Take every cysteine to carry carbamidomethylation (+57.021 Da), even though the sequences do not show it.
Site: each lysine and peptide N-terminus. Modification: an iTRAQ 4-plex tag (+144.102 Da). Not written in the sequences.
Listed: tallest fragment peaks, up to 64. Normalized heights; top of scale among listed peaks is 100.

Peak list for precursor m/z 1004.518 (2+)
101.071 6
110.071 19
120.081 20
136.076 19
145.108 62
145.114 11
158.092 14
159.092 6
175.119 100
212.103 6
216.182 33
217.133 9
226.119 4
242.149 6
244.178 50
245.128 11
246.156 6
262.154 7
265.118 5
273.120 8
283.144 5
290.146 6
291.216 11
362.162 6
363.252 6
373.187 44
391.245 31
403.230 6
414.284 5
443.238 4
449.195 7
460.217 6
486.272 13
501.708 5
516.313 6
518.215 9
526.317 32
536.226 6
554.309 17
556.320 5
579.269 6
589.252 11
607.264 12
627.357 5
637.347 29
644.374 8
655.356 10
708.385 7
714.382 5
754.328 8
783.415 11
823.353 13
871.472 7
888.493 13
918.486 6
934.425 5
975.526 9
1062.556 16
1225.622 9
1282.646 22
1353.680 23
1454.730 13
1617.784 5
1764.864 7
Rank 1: VFYTAGYSSPFQLLDR, near certain, 99%
Calculated monoisotopic mass: 2007.0224 Da | Explained intensity: 79% | Cleavages seen: 14 of 15 | From protein: Heme-binding protein 2 (Hebp2, Q9WU63) | Protein positions: 173-188 | Protein's organism: Mus musculus | Observed mass: 2007.021 Da
Peak assignments:
101.071 → immonium Q
120.081 → immonium F
136.076 → immonium Y
145.108 → cleaved tag
158.092 → y1-NH3
175.119 → y1
216.182 → a1
217.133 → int PF-CO
242.149 → int QL
244.178 → b1
245.128 → int PF
265.118 → int YT
273.120 → y2-NH3
290.146 → y2
363.252 → a2
373.187 → int PFQ
391.245 → b2
403.230 → y3
460.217 → int SPFQ
486.272 → int PFQL
516.313 → y4
526.317 → a3
554.309 → b3
637.347 → b4-H2O
644.374 → y5
655.356 → b4
708.385 → b5-H2O
714.382 → int PFQLLD
783.415 → b6
871.472 → y7-NH3
888.493 → y7
975.526 → y8
1062.556 → y9
1225.622 → y10
1282.646 → y11
1353.680 → y12
1454.730 → y13
1617.784 → y14
1764.864 → y15

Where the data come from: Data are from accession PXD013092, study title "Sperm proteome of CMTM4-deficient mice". The origin of the sample is Mus musculus. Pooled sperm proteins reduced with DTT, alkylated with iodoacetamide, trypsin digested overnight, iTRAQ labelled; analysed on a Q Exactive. Recorded for this sample: material: sperm; itraq mix: Cmtm4 knockout and wild type. The protein sample was treated with trypsin for digestion. Note that the instrument was Q Exactive.